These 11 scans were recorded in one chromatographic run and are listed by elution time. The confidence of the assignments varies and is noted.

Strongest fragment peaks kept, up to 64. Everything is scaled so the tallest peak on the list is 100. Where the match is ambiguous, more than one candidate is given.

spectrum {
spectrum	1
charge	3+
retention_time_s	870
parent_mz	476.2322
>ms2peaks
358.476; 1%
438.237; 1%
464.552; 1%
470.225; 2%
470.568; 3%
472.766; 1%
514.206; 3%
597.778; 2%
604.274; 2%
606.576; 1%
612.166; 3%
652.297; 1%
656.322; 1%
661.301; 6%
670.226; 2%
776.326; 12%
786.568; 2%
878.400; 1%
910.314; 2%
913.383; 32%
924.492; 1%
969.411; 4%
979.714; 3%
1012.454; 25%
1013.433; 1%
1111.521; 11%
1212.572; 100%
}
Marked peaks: no assignments
Assignment: not identified
Observed mass: 1425.675 Da

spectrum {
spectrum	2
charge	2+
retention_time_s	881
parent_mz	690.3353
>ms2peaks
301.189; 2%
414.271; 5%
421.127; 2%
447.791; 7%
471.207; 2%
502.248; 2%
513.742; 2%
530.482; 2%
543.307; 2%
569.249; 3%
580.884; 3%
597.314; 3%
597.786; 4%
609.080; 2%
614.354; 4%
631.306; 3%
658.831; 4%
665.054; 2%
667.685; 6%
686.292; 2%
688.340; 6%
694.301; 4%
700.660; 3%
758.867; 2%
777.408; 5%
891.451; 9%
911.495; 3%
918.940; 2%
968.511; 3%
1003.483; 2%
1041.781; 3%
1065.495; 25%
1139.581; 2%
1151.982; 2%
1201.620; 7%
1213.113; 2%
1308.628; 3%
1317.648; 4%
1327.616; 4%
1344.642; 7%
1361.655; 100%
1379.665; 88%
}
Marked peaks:
- 301.189: y3
- 414.271: y4
- 543.307: y5
- 614.354: y6
- 777.408: y7
- 891.451: y8
- 1308.628: y11
- 597.314: y6-NH3
- 471.207: b4-H2O
- 1379.665: precursor
Assignment: AEKC[Carbamidomethyl]NYAEIGPK 90%
Monoisotopic mass: 1378.6551 Da
Observed mass: 1378.656 Da

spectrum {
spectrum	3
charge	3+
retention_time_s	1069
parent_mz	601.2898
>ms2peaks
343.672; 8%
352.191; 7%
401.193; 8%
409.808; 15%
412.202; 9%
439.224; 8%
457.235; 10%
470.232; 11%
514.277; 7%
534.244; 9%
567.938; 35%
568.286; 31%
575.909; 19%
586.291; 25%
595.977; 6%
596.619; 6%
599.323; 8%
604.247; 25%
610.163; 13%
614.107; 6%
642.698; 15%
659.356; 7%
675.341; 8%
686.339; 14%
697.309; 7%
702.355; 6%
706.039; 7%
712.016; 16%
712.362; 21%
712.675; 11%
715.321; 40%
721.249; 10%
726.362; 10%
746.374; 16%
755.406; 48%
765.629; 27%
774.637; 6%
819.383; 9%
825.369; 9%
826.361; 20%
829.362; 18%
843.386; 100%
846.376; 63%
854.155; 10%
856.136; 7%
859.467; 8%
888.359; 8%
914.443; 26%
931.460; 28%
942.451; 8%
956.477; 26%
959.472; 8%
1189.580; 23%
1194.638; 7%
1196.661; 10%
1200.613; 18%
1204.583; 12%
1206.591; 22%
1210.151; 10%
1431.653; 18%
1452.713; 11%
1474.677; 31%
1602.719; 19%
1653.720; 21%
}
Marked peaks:
- 439.224: y3
- 586.291: y4
- 715.321: y5
- 843.386: y6
- 956.477: y7
- 686.339: b6
- 343.672: b6^2
- 846.376: b7
- 959.472: b8
- 568.286: y4-H2O
- 697.309: y5-H2O
- 825.369: y6-H2O
- 826.361: y6-NH3
- 470.232: y7-NH3^2
- 829.362: b7-NH3
- 942.451: b8-NH3
- 819.383: b13-H2O^2
- 931.460: a8
Assignment: LKD[Methyl]NSNC[Carbamidomethyl]IQEFYEK 25% or LK[Methyl]DNSNC[Carbamidomethyl]IQEFYEK 10%
Observed mass: 1800.848 Da

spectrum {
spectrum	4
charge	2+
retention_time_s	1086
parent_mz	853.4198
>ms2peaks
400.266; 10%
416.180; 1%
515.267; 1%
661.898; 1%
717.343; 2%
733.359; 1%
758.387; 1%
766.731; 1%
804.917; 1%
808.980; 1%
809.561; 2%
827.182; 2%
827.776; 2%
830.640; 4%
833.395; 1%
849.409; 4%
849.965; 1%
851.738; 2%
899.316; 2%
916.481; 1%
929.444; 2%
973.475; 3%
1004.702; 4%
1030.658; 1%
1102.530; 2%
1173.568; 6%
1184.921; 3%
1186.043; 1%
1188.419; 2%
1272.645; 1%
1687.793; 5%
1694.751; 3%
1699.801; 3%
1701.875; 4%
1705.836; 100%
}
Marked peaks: no assignments
Assignment: unknown
Observed mass: 1704.825 Da

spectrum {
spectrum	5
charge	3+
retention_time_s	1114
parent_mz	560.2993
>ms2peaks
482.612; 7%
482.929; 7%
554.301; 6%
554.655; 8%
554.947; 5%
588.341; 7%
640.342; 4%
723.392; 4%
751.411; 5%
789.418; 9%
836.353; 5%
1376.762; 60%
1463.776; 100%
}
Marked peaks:
- 723.392: y6
- 640.342: y10^2
- 1376.762: y11
- 1463.776: y12
- 789.418: y13^2
- 554.301: precursor-H2O^3
Assignment: TNSPLR[Methyl]LC[Carbamidomethyl]YTNVAR 35%
Observed mass: 1677.876 Da

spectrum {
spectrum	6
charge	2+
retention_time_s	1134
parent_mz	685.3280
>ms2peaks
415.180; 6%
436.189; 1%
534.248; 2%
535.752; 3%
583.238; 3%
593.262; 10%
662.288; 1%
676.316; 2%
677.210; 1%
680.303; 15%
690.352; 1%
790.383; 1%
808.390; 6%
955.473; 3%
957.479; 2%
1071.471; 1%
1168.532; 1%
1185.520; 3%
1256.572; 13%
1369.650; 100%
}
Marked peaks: no assignments
Assignment: not identified
Observed mass: 1368.641 Da

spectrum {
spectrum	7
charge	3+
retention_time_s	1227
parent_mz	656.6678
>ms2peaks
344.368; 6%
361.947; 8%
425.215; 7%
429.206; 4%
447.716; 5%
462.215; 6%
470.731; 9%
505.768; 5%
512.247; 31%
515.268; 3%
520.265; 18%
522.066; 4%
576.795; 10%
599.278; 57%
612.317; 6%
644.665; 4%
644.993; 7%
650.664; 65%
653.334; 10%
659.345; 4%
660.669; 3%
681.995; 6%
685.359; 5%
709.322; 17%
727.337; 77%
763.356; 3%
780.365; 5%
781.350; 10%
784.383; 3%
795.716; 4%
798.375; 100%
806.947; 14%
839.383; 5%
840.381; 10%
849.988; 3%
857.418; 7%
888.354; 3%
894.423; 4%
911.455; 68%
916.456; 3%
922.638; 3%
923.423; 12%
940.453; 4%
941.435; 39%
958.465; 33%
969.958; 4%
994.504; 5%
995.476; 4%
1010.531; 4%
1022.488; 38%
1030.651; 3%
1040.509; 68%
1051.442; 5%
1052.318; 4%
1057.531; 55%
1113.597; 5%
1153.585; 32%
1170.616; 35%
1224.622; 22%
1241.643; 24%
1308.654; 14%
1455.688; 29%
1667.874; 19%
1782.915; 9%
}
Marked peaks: no assignments
Assignment: no reliable match
Observed mass: 1966.982 Da

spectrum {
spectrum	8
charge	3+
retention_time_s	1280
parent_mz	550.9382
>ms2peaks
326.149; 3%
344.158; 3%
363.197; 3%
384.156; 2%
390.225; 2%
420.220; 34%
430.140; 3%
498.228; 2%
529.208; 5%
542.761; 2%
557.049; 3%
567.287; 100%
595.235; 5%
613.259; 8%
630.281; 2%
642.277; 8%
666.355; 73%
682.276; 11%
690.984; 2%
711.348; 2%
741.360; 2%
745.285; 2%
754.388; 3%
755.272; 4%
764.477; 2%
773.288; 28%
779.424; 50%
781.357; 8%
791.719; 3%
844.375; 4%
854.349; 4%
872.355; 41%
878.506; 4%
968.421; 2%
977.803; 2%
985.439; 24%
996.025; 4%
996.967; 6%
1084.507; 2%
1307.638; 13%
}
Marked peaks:
- 363.197: y3
- 420.220: y4
- 567.287: y5
- 666.355: y6
- 390.225: y7^2
- 878.506: y8
- 1307.638: y12
- 711.348: y13^2
- 344.158: b3
- 498.228: b5
- 613.259: b6
- 773.288: b7
- 872.355: b8
- 985.439: b9
- 1084.507: b10
- 326.149: b3-H2O
- 755.272: b7-H2O
- 854.349: b8-H2O
- 968.421: b9-NH3
- 430.140: int(PGDC[Carbamidomethyl])
- 529.208: int(PGDC[Carbamidomethyl]V)
Assignment: [Carbamidomethyl]-ATNPGDC[Carbamidomethyl]VLVFGSTR 70%
Observed mass: 1649.793 Da

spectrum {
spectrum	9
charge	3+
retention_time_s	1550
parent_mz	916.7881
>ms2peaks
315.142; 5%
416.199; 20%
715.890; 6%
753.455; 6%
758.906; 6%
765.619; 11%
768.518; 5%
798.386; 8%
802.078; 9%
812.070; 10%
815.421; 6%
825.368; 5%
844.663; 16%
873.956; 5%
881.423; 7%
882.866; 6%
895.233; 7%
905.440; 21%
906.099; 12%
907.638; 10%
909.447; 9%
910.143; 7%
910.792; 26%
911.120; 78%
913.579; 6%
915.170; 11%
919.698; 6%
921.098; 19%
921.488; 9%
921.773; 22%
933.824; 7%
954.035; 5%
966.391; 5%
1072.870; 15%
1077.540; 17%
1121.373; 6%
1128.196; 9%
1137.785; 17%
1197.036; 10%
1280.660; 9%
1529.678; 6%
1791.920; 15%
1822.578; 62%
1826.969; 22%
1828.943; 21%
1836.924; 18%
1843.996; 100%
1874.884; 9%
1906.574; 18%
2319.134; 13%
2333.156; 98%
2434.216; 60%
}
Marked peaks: no assignments
Assignment: no confident match
Observed mass: 2747.342 Da

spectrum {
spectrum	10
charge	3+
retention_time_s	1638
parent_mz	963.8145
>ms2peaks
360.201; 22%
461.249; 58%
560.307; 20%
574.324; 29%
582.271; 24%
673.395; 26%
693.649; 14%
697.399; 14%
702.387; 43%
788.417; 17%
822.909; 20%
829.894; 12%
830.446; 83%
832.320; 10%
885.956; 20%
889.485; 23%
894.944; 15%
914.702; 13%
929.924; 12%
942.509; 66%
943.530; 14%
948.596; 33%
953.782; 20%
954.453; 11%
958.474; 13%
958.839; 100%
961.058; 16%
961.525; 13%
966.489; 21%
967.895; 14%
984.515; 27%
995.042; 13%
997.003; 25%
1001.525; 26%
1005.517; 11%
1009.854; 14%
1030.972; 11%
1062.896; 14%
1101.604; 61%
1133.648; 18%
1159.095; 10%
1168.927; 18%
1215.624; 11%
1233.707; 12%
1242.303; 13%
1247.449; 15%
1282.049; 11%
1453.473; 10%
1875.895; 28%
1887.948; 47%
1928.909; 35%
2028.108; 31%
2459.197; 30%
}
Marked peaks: no assignments
Assignment: none found
Observed mass: 2888.422 Da

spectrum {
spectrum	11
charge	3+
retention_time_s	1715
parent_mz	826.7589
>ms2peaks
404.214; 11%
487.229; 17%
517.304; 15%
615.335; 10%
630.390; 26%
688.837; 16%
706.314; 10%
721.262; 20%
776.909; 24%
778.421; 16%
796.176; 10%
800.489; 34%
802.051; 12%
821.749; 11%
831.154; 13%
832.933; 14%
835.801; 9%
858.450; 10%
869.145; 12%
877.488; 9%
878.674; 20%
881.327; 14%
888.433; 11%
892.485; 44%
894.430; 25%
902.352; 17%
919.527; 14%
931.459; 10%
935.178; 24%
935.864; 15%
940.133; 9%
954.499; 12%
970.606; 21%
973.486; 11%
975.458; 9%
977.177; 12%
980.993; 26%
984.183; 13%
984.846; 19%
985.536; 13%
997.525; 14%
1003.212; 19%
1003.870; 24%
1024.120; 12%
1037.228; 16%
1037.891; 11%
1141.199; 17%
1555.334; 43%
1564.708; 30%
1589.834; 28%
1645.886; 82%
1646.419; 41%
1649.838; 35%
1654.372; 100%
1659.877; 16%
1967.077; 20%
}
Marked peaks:
- 517.304: y4
- 630.390: y5
- 800.489: y7
- 970.606: y9
Assignment: NLTC[Carbamidomethyl]VSNNAGVDDFGLGLLLQTR with an M+1 precursor 50%
Observed mass: 2477.255 Da (M+1 peak)

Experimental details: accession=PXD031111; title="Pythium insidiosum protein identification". The sample was obtained from Pythium sp. PV So7. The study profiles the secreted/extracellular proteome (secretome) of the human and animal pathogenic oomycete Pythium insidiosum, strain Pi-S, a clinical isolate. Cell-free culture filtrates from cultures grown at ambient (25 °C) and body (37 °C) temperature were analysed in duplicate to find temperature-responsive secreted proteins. Conditions of this sample: strain: Pi-S; material: cell-free culture filtrate; medium: Sabouraud dextrose broth; time: 7 days; treatment: 37 °C (body temperature). Peptides were produced with trypsin as the protease. The mass spectrometer used for acquisition was Bruker Daltonics micrOTOF series.